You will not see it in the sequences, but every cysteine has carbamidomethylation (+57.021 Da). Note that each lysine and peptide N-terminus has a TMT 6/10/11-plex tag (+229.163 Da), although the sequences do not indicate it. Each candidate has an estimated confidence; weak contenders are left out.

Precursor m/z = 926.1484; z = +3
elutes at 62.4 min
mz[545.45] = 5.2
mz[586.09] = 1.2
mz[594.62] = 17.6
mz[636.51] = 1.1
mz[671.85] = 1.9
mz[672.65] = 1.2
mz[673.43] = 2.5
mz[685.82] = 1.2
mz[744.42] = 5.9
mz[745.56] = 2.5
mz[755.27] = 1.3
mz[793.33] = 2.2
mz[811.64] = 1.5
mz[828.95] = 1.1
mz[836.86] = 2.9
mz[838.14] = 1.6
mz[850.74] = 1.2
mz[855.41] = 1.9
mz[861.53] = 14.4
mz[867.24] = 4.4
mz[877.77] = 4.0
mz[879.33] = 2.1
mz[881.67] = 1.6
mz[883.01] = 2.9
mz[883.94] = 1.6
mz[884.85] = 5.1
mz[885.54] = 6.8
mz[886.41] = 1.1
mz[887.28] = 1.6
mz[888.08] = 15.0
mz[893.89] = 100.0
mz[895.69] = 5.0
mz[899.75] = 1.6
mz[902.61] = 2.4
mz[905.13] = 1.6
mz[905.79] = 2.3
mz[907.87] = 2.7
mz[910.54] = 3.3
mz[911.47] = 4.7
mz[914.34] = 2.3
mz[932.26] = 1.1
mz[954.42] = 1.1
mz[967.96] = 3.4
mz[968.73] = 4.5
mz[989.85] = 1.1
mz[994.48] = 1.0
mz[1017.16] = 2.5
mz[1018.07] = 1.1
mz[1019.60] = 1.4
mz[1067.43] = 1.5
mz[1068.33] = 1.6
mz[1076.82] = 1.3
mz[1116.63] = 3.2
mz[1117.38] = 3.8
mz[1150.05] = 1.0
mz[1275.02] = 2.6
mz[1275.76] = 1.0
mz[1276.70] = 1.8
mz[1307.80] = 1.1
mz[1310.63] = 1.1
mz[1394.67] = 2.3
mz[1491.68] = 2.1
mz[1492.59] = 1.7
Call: AEDGAAPS(+79.97)PSSET(+79.97)PKKK (0.70); alternatively AEDGAAPS(+79.97)PSS(+79.97)ETPKKK (0.10); alternatively AEDGAAPS(+79.97)PS(+79.97)SETPKKK (0.10); alternatively AEDGAAPSPS(+79.97)SET(+79.97)PKKK (0.05)
The doubt is over which residue is modified.
Source protein: Myristoylated alanine-rich C-kinase substrate (Marcks, P26645); Position in protein: 131-147; Organism: Mus musculus; Observed mass: 2775.423 Da
Fragment assignments for the leading candidate: 893.89 precursor-H3PO4+++, 594.62 y4++, 744.42 b6+, 545.45 b3+, 910.54 b8-H3PO4+, 1116.63 y14++, 673.43 b5+, 745.56 b6+ iso1, 1017.16 y11++, 1491.68 b13-H3PO4+, 1492.59 b13-H3PO4+ iso1, 1310.63 b12-H3PO4+

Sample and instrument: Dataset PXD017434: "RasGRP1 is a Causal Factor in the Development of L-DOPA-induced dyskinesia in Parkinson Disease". Organism: Mus musculus. Protein digestion was performed with trypsin. The peptide ions were fragmented by CID; the mass spectrometer was Orbitrap Fusion. Fragment tolerance: 0.5 m/z.